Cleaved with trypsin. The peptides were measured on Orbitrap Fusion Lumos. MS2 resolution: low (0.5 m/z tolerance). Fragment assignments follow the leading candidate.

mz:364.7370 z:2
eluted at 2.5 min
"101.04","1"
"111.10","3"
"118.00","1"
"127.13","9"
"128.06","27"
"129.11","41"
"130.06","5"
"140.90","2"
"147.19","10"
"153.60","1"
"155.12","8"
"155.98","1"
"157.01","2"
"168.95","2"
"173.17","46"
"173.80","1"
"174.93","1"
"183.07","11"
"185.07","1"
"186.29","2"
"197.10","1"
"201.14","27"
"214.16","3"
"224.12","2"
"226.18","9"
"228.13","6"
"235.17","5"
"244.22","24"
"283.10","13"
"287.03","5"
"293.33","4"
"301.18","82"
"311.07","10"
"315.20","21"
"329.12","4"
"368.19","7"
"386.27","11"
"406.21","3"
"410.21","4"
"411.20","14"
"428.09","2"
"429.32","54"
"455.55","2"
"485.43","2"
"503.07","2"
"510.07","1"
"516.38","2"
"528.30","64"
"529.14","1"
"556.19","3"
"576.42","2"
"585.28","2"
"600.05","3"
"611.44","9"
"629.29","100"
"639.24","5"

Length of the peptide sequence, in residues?
A total of 7 residues.

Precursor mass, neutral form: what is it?
Using (m/z − 1.00728) × 2, the mass is 727.459 Da.

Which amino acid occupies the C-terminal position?
K (lysine).

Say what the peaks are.
y1 147.19 | y2 244.22 | y3 301.18 | y4 429.32 | y5 528.30 | y6 629.29 | y6++ 315.20 | b2 201.14 | b5 485.43 | y1-H2O 129.11 | y2-H2O 226.18 | y6-H2O 611.44 | b2-H2O 183.07 | b4-H2O 410.21 | a2 173.17 | b4-NH3 or y4-H2O 411.20 | y5 isotope 529.14

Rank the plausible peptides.
VTVKGPK
Match confidence: confident, 99%